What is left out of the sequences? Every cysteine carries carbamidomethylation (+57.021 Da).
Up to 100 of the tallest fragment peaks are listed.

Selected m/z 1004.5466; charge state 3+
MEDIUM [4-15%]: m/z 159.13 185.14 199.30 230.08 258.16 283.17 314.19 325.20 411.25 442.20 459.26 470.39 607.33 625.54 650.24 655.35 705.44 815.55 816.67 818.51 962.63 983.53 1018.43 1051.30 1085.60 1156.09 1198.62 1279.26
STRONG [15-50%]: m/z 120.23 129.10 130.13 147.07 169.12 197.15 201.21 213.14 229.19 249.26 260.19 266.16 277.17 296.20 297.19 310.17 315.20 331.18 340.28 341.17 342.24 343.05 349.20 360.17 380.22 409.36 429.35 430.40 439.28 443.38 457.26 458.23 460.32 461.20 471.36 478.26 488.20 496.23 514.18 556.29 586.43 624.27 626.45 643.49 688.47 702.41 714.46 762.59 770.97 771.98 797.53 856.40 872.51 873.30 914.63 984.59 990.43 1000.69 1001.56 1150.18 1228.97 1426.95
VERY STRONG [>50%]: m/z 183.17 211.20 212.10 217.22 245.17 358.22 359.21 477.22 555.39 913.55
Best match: FPLVEQTFFPNHKPMLTAPNFPVVIK [confident]
PTMs: none
Chemical formula: C146H219N33O34S
Precursor error: +1.2 ppm
Bond coverage: 15 of 25
Protein: Synapsin-3 (Syn3, O70441)
Protein's organism: Rattus norvegicus
Neutral mass: 3010.618 Da
Annotation: y1-H2O = 129.10; y1 = 147.07; a2 = 217.22; b2 = 245.17; y2 = 260.19; y3-NH3 = 342.24; b3 = 358.22; b4-H2O = 439.28; b4 = 457.26; y5 = 555.39; y5 iso1 = 556.29; b5 = 586.43; y6 = 702.41; b7 = 815.55; y8 = 913.55; y8 iso1 = 914.63; b8 = 962.63; y9 = 984.59; y10 = 1085.60; y11 = 1198.62; y13 = 1426.95

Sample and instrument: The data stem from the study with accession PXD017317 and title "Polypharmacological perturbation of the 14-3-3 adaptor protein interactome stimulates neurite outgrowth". Biological source: Rattus norvegicus. Sample conditions: material: cortical neuron lysate; time: 7 days in vitro; extract: GST-14-3-3 epsilon pull-down. Peptides were generated by digestion with trypsin. Run on Orbitrap Fusion. Expect fragment mass errors of up to 0.5 m/z.